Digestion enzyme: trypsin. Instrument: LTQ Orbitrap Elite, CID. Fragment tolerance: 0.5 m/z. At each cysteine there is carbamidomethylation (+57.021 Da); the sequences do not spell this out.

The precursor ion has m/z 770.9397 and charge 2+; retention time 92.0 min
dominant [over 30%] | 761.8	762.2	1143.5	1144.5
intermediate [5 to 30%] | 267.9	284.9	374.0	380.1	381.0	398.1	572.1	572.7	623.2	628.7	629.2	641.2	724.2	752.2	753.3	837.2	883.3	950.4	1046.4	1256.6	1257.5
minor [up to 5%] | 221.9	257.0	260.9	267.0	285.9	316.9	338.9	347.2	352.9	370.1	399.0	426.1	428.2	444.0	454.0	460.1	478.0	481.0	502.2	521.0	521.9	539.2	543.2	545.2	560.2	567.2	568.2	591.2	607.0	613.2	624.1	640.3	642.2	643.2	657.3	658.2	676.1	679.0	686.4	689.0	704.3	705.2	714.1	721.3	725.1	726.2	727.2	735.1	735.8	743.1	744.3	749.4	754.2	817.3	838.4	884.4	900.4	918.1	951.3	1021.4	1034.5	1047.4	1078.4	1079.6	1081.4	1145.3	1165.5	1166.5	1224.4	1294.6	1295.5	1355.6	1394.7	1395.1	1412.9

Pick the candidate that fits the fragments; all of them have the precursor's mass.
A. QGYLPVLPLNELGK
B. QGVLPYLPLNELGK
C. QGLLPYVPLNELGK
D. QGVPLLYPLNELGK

Choose B, QGVLPYLPLNELGK.

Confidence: 99%
Labelled peaks:
- 267.9: b3-NH3
- 284.9: b3
- 316.9: y3
- 370.1: a4
- 380.1: b4-H2O
- 398.1: b4
- 399.0: b4 iso1
- 428.2: y4-H2O
- 478.0: b5-NH3
- 560.2: y5
- 572.1: y10(2+)
- 628.7: y11(2+)
- 640.3: b6-H2O
- 641.2: b6-NH3
- 642.2: b6-NH3 iso1
- 658.2: b6
- 752.2: y7-H2O
- 753.3: b7-H2O or y7-NH3
- 761.8: parent-H2O(2+)
- 883.3: y8
- 884.4: y8 iso1
- 1046.4: y9
- 1047.4: y9 iso1
- 1078.4: b10-NH3
- 1143.5: y10
- 1144.5: y10 iso1
- 1224.4: b11
- 1256.6: y11
- 1257.5: y11 iso1